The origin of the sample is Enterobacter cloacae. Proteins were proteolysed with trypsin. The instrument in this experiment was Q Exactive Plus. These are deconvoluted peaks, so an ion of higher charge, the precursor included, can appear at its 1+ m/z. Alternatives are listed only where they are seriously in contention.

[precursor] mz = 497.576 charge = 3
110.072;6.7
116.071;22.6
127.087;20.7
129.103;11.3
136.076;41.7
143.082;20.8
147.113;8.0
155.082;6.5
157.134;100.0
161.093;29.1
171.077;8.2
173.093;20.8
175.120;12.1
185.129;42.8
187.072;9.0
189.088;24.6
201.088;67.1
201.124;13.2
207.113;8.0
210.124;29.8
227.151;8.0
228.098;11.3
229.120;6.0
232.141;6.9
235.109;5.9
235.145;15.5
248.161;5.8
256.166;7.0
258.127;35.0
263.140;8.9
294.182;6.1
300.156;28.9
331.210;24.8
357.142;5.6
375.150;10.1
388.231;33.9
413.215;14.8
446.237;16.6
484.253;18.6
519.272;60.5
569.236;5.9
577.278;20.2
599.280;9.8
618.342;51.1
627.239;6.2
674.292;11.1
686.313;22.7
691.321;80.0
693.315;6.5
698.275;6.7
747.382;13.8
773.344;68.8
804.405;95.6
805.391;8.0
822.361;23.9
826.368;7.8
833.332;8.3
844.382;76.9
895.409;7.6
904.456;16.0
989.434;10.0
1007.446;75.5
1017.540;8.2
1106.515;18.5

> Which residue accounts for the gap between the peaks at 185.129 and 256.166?
A difference of 71.037 is observed; it matches alanine (A), residue mass 71.037.

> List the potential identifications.
1. ALAEVYASSDAHEK - almost certain

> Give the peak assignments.
H immonium at 110.07; y1-H2O at 129.10; Y immonium at 136.08; y1 at 147.11; a2 at 157.13; b2 at 185.13; y3++ at 207.11; b3 at 256.17; int AEV at 300.16; y3 at 413.22; y4 at 484.25; y5 at 599.28; y6 at 686.31; y7 at 773.34; y8-H2O at 826.37; y8 at 844.38; y9-H2O at 989.43; y9 at 1007.45; y10 at 1106.52

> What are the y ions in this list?
y1, y3, y4, y5, y6, y7, y8, y9 and y10.

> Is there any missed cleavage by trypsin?
Zero.

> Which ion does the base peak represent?
The ion a2 gives the peak at m/z 157.134; it corresponds to the first 2 residues (AL), charge 1+, minus CO.

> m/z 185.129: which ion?
m/z 185.129 is identified as b2, representing the first 2 residues (AL), charge 1+.